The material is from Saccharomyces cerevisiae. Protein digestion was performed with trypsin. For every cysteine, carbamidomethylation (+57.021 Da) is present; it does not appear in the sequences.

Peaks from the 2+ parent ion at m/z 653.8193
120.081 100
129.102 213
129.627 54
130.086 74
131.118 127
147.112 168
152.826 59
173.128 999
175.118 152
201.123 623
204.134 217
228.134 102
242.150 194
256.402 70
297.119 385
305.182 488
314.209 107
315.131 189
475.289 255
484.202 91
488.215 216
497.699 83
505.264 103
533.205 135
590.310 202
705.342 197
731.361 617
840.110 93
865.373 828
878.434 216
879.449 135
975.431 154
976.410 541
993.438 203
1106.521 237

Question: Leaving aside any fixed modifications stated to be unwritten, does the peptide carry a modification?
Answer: No modification to report.

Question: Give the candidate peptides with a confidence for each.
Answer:
1) SLLQCDDGITGK 0.99

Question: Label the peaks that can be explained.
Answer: 147.11 y1 | 204.13 y2 | 305.18 y3 | 475.29 y5 | 590.31 y6 | 705.34 y7 | 865.37 y8 | 993.44 y9 | 1106.52 y10 | 201.12 b2 | 314.21 b3 | 129.10 y1-H2O | 130.09 y1-NH3 | 975.43 y9-H2O | 976.41 y9-NH3 | 488.22 y9-H2O++ | 173.13 a2 | 242.15 internal-LQ

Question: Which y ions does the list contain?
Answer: y1, y2, y3, y5, y6, y7, y8, y9 and y10.